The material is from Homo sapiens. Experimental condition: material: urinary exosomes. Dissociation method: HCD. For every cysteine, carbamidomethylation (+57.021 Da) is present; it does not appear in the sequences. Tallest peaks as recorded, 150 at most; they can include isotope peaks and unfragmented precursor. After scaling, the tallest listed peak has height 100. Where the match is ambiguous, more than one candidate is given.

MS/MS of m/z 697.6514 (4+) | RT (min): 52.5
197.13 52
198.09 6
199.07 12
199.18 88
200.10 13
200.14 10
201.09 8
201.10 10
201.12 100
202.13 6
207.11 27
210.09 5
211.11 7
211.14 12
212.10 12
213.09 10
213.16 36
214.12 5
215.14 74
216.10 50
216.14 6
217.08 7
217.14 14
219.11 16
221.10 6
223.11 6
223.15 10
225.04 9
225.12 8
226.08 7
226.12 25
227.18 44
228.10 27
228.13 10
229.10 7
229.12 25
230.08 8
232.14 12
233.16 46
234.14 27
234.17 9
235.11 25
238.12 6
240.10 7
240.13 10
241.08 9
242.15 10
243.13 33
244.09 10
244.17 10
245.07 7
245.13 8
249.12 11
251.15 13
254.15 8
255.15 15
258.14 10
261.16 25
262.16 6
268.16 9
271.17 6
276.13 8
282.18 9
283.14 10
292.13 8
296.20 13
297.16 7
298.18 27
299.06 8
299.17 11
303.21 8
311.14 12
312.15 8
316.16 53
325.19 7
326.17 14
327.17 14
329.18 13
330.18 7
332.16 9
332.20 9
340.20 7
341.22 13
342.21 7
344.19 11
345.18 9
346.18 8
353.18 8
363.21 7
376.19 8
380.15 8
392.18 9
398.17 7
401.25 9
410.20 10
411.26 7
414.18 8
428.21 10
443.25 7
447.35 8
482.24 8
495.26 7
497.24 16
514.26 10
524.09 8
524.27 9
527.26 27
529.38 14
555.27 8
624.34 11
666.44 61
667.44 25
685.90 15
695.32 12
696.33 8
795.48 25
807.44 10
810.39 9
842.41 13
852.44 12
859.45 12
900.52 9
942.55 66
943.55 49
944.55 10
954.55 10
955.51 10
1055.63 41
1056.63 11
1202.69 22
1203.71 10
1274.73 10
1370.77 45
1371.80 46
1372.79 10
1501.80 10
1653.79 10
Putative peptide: ILSTSGTVVTITIMPAFIFEHIIKR
How sure: fairly confident, 90%
PTMs: none | Monoisotopic mass: 2786.5768 Da | Mass error: -0.1 ppm | Intensity explained: 25% | Cleavages seen: 9 of 24 | Protein match: Syntenin-1 (SDCBP, O00560) | Protein positions: 257-281 | Measured neutral mass: 2786.576 Da | Order not fixed by the main ion series: S3-M14, P15-A16, K24-R25
Matched peaks: 199.18 = a2; 942.55 = y7; 666.44 = y5; 943.55 = y7 13C; 227.18 = b2; 1055.63 = y8; 527.26 = internal IFEH; 795.48 = y6; 1202.69 = y9; 685.90 = y11²⁺; 529.38 = y4; 296.20 = b3-H2O; 1056.63 = y8 13C; 258.14 = internal GTV; 944.55 = y7 13C2; 240.13 = internal GTV-H2O; 200.14 = y3-NH3²⁺; 345.18 = internal SGTV; 332.20 = internal AFI; 346.18 = internal TIM; 414.18 = internal FEH; 303.21 = y2